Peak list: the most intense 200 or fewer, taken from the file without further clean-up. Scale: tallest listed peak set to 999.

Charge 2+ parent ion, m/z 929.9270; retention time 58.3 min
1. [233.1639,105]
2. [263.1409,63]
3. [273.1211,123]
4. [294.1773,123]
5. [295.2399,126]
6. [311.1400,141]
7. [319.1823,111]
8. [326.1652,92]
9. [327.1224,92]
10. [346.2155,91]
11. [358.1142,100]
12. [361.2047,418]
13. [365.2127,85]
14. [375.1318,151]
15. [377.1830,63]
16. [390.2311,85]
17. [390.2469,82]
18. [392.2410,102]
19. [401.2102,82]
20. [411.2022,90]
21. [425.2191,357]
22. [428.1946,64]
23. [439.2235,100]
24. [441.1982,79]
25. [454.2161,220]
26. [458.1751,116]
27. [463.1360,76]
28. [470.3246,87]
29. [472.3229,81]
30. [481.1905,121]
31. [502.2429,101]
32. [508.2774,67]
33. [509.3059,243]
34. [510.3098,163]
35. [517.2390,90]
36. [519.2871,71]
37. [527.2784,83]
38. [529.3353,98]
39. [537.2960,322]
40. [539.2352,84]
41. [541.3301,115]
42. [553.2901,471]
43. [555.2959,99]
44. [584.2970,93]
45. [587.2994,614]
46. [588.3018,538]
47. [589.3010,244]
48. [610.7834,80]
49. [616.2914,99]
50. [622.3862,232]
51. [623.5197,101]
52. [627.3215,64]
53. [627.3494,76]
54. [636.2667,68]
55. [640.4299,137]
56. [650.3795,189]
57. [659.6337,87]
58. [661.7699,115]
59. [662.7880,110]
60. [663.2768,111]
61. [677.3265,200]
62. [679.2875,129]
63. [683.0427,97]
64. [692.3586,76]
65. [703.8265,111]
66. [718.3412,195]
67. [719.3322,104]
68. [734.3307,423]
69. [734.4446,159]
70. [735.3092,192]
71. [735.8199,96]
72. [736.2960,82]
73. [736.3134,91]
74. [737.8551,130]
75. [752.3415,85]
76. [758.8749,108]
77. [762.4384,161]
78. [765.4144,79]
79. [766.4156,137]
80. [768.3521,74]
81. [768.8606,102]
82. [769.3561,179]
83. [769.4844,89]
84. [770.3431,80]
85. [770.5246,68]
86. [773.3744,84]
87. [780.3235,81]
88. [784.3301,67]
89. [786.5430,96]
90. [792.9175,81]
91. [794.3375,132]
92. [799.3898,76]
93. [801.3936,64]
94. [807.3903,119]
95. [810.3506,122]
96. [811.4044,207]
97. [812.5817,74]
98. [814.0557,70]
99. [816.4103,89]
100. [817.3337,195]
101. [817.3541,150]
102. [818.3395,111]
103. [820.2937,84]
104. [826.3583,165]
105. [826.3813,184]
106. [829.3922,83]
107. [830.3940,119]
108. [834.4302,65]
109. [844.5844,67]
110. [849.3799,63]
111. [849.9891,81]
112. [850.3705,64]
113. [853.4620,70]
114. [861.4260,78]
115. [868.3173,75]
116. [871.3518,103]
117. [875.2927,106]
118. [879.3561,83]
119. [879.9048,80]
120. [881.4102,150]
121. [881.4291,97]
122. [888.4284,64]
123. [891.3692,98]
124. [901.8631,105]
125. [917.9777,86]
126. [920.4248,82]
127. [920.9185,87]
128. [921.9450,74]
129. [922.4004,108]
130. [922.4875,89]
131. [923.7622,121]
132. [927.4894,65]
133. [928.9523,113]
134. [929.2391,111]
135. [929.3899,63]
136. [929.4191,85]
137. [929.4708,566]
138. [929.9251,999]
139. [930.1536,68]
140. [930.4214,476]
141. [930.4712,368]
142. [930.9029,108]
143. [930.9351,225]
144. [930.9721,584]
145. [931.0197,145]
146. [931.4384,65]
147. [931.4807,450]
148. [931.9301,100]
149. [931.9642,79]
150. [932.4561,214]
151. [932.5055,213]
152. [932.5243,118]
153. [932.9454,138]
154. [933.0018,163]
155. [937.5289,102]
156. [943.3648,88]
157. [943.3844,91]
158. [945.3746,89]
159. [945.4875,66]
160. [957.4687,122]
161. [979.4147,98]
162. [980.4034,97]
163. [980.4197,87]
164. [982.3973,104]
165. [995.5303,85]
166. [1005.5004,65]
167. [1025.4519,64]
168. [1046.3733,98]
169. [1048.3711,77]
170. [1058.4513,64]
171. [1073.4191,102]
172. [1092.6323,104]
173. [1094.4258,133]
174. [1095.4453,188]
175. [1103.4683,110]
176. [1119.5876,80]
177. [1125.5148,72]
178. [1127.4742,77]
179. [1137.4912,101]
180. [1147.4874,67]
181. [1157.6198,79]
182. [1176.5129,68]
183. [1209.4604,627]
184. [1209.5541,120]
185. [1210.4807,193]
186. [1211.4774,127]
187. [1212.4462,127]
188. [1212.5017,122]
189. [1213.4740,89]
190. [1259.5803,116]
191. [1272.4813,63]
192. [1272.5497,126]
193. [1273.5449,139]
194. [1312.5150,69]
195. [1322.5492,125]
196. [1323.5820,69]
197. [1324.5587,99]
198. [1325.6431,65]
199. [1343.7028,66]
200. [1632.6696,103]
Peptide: LIYFIDDMNM(+15.99)PEVDK [0.60]; alternatively LIYFIDDM(+15.99)NMPEVDK [0.40]
The fragments leave the site open.
Neutral mass: 1857.839 Da
Ion assignments, assuming the first: y3+ at 361.20, b3+ at 390.23, a4+ at 509.31, a4+ iso1 at 510.31, b4-H2O+ at 519.29, b4+ at 537.30, y5+ at 587.30, a5+ at 622.39, b5+ at 650.38, y11++ at 661.77, y6+ at 734.33, y12++ at 735.31, b6+ at 765.41, p++ at 929.93, p++ iso1 at 930.42, y8+ at 979.41, y8+ iso1 at 980.42, y9+ at 1094.43, b9+ at 1125.51, y10+ at 1209.46, b10+ at 1272.55, b10+ iso1 at 1273.54, y11+ at 1322.55, y13+ at 1632.67

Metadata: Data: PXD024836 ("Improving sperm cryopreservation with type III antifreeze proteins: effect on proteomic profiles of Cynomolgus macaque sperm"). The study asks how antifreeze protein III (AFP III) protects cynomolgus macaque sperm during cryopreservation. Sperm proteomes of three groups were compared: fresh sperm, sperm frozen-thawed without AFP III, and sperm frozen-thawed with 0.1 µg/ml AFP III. Conditions of this sample: organism: Macaca fascicularis; material: sperm. Protein cleavage by trypsin. The spectra were recorded on timsTOF Pro.